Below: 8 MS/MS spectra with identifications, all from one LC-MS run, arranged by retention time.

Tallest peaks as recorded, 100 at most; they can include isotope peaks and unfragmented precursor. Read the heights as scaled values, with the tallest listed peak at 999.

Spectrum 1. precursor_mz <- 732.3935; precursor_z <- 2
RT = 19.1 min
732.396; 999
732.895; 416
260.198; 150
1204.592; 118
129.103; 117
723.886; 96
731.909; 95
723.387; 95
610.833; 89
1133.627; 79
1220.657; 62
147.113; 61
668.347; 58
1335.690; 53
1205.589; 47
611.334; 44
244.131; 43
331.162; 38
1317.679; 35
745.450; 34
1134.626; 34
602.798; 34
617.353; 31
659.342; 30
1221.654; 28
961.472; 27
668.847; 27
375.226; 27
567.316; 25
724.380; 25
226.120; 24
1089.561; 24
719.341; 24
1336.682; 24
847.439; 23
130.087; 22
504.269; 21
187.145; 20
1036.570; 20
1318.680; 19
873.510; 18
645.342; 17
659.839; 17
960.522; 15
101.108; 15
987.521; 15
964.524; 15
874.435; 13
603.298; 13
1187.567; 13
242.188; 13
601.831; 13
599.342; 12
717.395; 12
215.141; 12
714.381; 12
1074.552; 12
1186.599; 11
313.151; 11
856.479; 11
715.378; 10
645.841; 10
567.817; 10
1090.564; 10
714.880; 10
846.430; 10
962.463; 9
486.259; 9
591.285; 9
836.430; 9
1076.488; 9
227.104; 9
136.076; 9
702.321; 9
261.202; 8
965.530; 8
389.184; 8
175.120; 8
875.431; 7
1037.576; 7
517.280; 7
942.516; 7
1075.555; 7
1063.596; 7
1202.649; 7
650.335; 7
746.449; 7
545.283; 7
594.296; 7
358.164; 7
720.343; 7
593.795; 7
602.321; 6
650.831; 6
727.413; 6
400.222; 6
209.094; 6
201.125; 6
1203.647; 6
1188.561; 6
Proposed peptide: KDSPYQKLEDLK (prob. 0.99)
Peaks accounted for: 732.396 precursor(2+), 732.895 precursor(2+) isotope, 260.198 y2, 1204.592 b10, 129.103 y1-H2O, 723.886 precursor-NH3(2+), 723.387 precursor-H2O(2+), 610.833 y10(2+), 1133.627 y9, 1220.657 y10, 147.113 y1, 668.347 y11(2+), 1335.690 y11, 1205.589 b10 isotope, 611.334 y10(2+) isotope, 244.131 b2, 331.162 b3, 1317.679 b11, 745.450 y6, 1134.626 y9 isotope, 602.798 b10(2+), 617.353 y5, 659.342 b11(2+), 1221.654 y10 isotope, 668.847 y11(2+) isotope, 375.226 y3, 567.316 y9(2+), 226.120 b2-H2O, 1089.561 b9, 719.341 b6, 1336.682 y11 isotope, 847.439 b7, 130.087 y1-NH3, 504.269 y4, 1036.570 y8, 1318.680 b11 isotope, 873.510 y7, 659.839 b11(2+) isotope, 960.522 b8, 101.108 a1, 603.298 b10(2+) isotope, 1187.567 b10-NH3, 242.188 y2-H2O, 601.831 y10-H2O(2+), 599.342 y5-H2O, 313.151 b3-H2O, 856.479 y7-NH3, 567.817 y9(2+) isotope, 1090.564 b9 isotope, 486.259 y4-H2O, 591.285 b5, 227.104 b2-NH3, 136.076 imm. Y, 261.202 y2 isotope, 389.184 int PYQ, 1037.576 y8 isotope, 517.280 int PYQK, 942.516 b8-H2O, 1202.649 y10-H2O, 650.335 b11-H2O(2+), 746.449 y6 isotope, 545.283 b9(2+), 594.296 b10-H2O(2+) isotope, 358.164 int LED, 720.343 b6 isotope, 593.795 b10-H2O(2+), 602.321 y10-NH3(2+), 650.831 b11-H2O(2+) isotope, 1203.647 y10-H2O isotope, 1188.561 b10-NH3 isotope

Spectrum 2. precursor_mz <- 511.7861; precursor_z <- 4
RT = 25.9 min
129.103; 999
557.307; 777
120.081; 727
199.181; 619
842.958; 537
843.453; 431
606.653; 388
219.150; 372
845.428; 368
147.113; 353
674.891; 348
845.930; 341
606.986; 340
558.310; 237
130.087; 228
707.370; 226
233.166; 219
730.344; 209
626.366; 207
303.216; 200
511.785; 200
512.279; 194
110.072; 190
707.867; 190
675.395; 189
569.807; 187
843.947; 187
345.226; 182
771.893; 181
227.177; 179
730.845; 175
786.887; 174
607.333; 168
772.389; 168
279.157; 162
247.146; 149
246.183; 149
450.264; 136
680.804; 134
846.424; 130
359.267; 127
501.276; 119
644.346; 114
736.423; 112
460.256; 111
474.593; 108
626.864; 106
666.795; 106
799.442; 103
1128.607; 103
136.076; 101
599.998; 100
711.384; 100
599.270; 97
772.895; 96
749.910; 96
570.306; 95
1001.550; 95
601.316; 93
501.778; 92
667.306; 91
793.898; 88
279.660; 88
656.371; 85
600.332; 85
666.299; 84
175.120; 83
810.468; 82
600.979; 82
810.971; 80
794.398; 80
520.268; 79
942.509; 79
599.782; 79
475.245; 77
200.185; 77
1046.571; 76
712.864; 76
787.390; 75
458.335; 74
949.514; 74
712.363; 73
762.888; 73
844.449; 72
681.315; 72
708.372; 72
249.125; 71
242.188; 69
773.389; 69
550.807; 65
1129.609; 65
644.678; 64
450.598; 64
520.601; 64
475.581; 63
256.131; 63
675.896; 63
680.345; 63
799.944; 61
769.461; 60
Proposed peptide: IIKFEGAFHGAHDYVLVK (prob. 0.99)
Peaks accounted for: 129.103 y1-H2O, 120.081 imm. F, 199.181 a2, 606.653 y16(3+), 845.428 y15(2+), 147.113 y1, 845.930 y15(2+) isotope, 606.986 y16(3+) isotope, 130.087 y1-NH3, 707.370 y13(2+), 511.785 precursor(4+), 110.072 imm. H, 707.867 y13(2+) isotope, 569.807 y10(2+), 771.893 y14(2+), 227.177 b2, 772.389 y14(2+) isotope, 246.183 y2, 359.267 y3, 501.276 y9(2+), 644.346 y17(3+), 736.423 y6, 136.076 imm. Y, 772.895 y14(2+) 2nd isotope, 570.306 y10(2+) isotope, 1001.550 y9, 501.778 y9(2+) isotope, 793.898 b14(2+), 794.398 b14(2+) isotope, 475.245 b13(3+), 200.185 a2 isotope, 712.864 b13(2+) isotope, 458.335 y4, 949.514 b17(2+), 712.363 b13(2+), 762.888 y14-H2O(2+), 708.372 y13(2+) 2nd isotope, 773.389 y14(2+) 3rd isotope, 550.807 b10(2+), 644.678 y17(3+) isotope, 475.581 b13(3+) isotope

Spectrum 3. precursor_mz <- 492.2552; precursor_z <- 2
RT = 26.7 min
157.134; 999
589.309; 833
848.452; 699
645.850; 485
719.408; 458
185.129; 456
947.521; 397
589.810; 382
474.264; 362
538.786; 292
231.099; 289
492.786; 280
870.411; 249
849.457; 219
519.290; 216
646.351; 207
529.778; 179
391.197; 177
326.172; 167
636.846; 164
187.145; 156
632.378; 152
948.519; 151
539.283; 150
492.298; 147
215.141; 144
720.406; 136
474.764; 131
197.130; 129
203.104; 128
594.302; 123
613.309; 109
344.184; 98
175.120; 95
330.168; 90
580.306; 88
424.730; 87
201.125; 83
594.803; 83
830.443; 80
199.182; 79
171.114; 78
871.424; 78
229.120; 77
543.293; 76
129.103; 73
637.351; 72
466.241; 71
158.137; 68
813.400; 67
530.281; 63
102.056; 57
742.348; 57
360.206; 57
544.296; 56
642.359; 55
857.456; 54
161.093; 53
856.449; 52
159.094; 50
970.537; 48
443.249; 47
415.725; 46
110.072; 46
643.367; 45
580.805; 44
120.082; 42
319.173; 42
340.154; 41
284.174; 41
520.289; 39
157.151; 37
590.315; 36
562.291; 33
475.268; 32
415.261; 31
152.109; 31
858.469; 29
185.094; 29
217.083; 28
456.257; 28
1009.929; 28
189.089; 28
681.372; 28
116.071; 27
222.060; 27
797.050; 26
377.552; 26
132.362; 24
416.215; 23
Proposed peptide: IGAEFFGSR (prob. 0.90)
Peaks accounted for: 870.411 y8, 613.309 y5, 175.120 y1, 171.114 b2, 466.241 y4, 813.400 y7, 102.056 imm. E, 742.348 y6, 120.082 imm. F, 319.173 y3
Further peaks fit a co-eluting peptide: ALLTEVESLKSER (3+), giving 185.129 b2, 391.197 y3, 519.290 y4, 632.378 y5, 719.408 y6, 848.452 y7, 947.521 y8

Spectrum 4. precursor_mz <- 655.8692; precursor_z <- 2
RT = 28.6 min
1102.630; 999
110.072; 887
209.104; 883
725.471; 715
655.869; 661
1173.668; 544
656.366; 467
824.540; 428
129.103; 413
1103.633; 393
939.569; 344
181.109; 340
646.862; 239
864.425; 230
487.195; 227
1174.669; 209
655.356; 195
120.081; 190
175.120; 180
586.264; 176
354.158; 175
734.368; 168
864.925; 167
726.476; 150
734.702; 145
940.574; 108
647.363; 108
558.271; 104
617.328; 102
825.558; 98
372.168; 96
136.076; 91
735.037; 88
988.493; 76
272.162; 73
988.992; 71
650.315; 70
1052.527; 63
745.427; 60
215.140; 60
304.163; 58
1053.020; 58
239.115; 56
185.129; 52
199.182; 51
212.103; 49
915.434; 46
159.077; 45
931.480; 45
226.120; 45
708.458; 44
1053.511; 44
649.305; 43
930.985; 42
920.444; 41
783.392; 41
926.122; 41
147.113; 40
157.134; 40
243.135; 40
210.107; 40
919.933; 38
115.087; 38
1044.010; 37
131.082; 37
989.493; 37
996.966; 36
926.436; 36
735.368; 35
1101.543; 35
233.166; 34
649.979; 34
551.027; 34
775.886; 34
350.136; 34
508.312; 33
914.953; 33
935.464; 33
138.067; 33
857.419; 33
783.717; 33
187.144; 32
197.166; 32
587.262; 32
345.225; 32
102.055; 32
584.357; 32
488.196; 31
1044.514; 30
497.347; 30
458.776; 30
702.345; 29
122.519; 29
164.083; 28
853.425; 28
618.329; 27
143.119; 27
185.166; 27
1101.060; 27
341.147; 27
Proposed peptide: HAYDVPAVLGIR (prob. 0.99)
Peaks accounted for: 1102.630 y10, 110.072 imm. H, 209.104 b2, 725.471 y7, 655.869 precursor(2+), 1173.668 y11, 656.366 precursor(2+) isotope, 824.540 y8, 1103.633 y10 isotope, 939.569 y9, 181.109 a2, 646.862 precursor-H2O(2+), 487.195 b4, 1174.669 y11 isotope, 175.120 y1, 586.264 b5, 354.158 b3-H2O, 726.476 y7 isotope, 940.574 y9 isotope, 647.363 precursor-H2O(2+) isotope, 558.271 a5, 372.168 b3, 136.076 imm. Y, 210.107 b2 isotope, 350.136 int AYD, 587.262 b5 isotope, 345.225 y3, 488.196 b4 isotope, 853.425 b8

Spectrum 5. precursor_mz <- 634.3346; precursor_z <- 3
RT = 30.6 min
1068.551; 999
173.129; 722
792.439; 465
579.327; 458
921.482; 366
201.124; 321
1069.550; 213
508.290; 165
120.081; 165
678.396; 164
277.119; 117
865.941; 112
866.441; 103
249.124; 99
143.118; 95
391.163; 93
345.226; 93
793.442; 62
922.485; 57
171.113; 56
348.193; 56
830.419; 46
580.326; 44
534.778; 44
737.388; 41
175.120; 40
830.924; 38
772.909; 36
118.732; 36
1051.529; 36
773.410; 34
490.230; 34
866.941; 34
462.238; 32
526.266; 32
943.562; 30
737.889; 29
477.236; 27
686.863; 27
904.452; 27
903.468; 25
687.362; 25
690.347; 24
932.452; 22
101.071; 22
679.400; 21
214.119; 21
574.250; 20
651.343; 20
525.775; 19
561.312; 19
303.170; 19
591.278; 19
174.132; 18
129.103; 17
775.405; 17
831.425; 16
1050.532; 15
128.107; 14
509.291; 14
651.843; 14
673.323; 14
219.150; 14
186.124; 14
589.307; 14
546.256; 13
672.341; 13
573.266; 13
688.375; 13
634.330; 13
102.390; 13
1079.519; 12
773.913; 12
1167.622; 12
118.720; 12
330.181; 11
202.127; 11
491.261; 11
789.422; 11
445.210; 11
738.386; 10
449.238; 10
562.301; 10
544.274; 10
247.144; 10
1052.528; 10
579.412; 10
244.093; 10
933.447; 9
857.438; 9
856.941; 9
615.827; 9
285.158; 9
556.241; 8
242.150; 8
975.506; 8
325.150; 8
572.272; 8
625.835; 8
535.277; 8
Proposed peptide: AVADATAAAALADIDERTR (prob. 0.90)
Peaks accounted for: 865.941 y17(2+), 866.441 y17(2+) isotope, 143.118 a2, 171.113 b2, 830.419 y16(2+), 737.388 y14(2+), 175.120 y1, 830.924 y16(2+) isotope, 772.909 y15(2+), 773.410 y15(2+) isotope, 866.941 y17(2+) 2nd isotope, 737.889 y14(2+) isotope, 686.863 y13(2+), 904.452 y7, 687.362 y13(2+) isotope, 651.343 y12(2+), 561.312 y4, 831.425 y16(2+) 2nd isotope, 651.843 y12(2+) isotope, 634.330 precursor(3+), 773.913 y15(2+) 2nd isotope, 789.422 y6, 738.386 y14(2+) 2nd isotope, 857.438 y17-H2O(2+) isotope, 856.941 y17-H2O(2+), 615.827 y11(2+), 242.150 b3
Further peaks fit a co-eluting peptide: TVFENVAYGLR (2+), giving 201.124 b2, 345.226 y3, 348.193 b3, 477.236 b4, 508.290 y4, 579.327 y5, 591.278 b5, 678.396 y6, 690.347 b6, 792.439 y7, 921.482 y8, 1068.551 y9, 1167.622 y10

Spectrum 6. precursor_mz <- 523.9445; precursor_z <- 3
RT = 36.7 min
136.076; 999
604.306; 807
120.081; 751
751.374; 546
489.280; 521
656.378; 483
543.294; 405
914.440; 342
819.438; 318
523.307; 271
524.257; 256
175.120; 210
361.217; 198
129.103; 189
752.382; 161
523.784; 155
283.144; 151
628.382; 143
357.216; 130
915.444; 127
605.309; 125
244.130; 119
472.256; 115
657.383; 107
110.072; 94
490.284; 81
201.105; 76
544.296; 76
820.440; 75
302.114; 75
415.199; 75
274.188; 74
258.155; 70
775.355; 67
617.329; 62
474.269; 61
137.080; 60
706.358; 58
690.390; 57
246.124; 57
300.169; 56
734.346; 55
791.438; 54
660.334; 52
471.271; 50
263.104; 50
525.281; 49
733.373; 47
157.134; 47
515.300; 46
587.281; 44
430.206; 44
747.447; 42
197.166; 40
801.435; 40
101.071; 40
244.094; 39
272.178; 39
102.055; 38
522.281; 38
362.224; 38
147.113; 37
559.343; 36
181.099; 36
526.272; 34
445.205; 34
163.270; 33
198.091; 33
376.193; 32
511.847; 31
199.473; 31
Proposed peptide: KDWLIYFDQSVR (prob. 0.99)
Peaks accounted for: 136.076 imm. Y, 604.306 y5, 120.081 imm. F, 751.374 y6, 489.280 y4, 656.378 b5, 543.294 b4, 914.440 y7, 819.438 b6, 175.120 y1, 361.217 y3, 752.382 y6 isotope, 628.382 a5, 915.444 y7 isotope, 605.309 y5 isotope, 244.130 b2, 472.256 y4-NH3, 657.383 b5 isotope, 490.284 y4 isotope, 544.296 b4 isotope, 820.440 b6 isotope, 302.114 int DW, 415.199 int DWL, 274.188 y2, 137.080 imm. Y isotope, 300.169 int WL, 734.346 y6-NH3, 471.271 y4-H2O, 263.104 int FD, 515.300 a4, 587.281 y5-NH3, 430.206 b3, 801.435 b6-H2O, 101.071 imm. Q, 244.094 int DQ, 272.178 int WL-CO, 362.224 y3 isotope, 526.272 b4-NH3, 376.193 y6(2+)

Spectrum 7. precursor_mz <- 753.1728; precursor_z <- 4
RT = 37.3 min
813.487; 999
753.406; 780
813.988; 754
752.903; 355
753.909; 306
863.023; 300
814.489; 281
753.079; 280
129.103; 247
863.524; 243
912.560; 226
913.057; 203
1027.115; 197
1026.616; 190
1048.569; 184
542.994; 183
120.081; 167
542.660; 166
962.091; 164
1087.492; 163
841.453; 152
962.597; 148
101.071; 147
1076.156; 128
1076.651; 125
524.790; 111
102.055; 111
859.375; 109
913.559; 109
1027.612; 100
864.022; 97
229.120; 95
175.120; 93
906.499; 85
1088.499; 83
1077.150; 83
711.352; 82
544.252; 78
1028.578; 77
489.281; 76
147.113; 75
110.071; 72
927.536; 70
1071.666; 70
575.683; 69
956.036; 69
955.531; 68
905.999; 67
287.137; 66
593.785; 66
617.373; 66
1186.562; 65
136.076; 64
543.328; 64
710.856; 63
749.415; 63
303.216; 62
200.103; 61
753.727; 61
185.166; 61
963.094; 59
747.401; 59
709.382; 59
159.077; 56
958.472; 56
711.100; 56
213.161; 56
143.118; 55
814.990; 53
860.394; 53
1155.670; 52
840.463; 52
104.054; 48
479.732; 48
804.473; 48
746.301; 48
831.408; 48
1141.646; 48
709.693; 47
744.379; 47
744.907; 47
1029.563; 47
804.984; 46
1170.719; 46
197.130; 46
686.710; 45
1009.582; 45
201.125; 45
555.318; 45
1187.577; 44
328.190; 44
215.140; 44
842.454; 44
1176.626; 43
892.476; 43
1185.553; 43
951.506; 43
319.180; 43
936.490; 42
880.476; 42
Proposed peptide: TGQSQDEIVEVVVPTEKVIELVKGEKR (prob. 0.99)
Peaks accounted for: 813.487 y14(2+), 813.988 y14(2+) isotope, 863.023 y15(2+), 814.489 y14(2+) 2nd isotope, 863.524 y15(2+) isotope, 912.560 y16(2+), 913.057 y16(2+) isotope, 1027.115 y18(2+) isotope, 1026.616 y18(2+), 542.994 y14(3+) isotope, 542.660 y14(3+), 962.091 y17(2+), 1087.492 b10, 962.597 y17(2+) isotope, 101.071 imm. Q, 1076.156 y19(2+), 1076.651 y19(2+) isotope, 102.055 imm. E, 859.375 b8, 913.559 y16(2+) 2nd isotope, 1027.612 y18(2+) 2nd isotope, 864.022 y15(2+) 2nd isotope, 229.120 int VE, 175.120 y1, 1088.499 b10 isotope, 1077.150 y19(2+) 2nd isotope, 489.281 y4, 1071.666 y9, 575.683 y15(3+), 287.137 b3, 617.373 y5, 1186.562 b11, 543.328 y14(3+) 2nd isotope, 303.216 y2, 185.166 int IV-CO, 963.094 y17(2+) 2nd isotope, 159.077 b2, 213.161 int IV, 814.990 y14(2+) 3rd isotope, 804.473 y14-H2O(2+), 746.301 b7, 1170.719 y10, 197.130 int VP, 201.125 int VE-CO, 555.318 int PTEKV, 328.190 int VEV

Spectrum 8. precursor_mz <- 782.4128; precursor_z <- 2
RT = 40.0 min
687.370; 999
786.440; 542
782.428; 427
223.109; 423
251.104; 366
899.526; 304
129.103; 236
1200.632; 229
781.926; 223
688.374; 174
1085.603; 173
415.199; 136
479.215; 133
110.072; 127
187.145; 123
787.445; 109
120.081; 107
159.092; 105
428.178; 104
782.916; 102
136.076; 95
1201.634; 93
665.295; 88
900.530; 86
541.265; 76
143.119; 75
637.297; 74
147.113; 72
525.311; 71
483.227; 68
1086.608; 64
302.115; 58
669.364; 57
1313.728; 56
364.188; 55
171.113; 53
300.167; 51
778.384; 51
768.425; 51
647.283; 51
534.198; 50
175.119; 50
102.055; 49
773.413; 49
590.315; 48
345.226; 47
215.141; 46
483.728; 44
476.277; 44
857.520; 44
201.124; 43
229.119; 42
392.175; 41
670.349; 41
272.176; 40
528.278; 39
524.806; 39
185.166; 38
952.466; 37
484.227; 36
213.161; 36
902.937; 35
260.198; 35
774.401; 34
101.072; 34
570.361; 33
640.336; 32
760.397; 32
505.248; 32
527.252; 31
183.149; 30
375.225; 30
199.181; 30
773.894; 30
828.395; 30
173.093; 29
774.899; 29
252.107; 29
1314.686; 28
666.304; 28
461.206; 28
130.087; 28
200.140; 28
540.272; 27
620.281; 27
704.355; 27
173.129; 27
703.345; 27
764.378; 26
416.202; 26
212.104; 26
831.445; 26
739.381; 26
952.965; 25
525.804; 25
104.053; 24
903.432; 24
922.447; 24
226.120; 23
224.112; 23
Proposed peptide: SYIDWIVPNTDLK (prob. 0.99)
Peaks accounted for: 687.370 y6, 786.440 y7, 223.109 a2, 251.104 b2, 899.526 y8, 129.103 y1-H2O, 1200.632 y10, 688.374 y6 isotope, 1085.603 y9, 415.199 int IDW, 479.215 b4, 787.445 y7 isotope, 159.092 imm. W, 428.178 int PNTD, 136.076 imm. Y, 1201.634 y10 isotope, 665.295 b5, 900.530 y8 isotope, 541.265 int PNTDL, 637.297 a5, 147.113 y1, 1086.608 y9 isotope, 302.115 int DW, 669.364 y6-H2O, 364.188 b3, 778.384 b6, 768.425 y7-H2O, 647.283 b5-H2O, 590.315 y5, 476.277 y4, 201.124 int ID-CO, 229.119 int ID, 670.349 y6-NH3, 185.166 int IV-CO, 213.161 int IV, 260.198 y2, 774.401 precursor-NH3(2+) isotope, 375.225 y3, 773.894 precursor-NH3(2+), 774.899 precursor-NH3(2+) 2nd isotope, 252.107 b2 isotope, 666.304 b5 isotope, 461.206 b4-H2O, 130.087 y1-NH3, 416.202 int IDW isotope, 212.104 int PN, 224.112 a2 isotope

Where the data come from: Species in the dataset: Nitratidesulfovibrio vulgaris str. Hildenborough and Methanococcus maripaludis S2. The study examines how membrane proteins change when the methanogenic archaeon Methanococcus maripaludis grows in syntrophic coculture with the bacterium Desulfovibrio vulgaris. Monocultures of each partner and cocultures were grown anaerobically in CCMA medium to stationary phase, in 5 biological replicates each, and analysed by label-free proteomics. Recorded for this sample: material: whole cells; medium: CCMA medium, anaerobic, 37 °C; time: stationary phase. Enzymatic digestion was performed using trypsin. Run on Orbitrap Exploris 480, fragmented with HCD.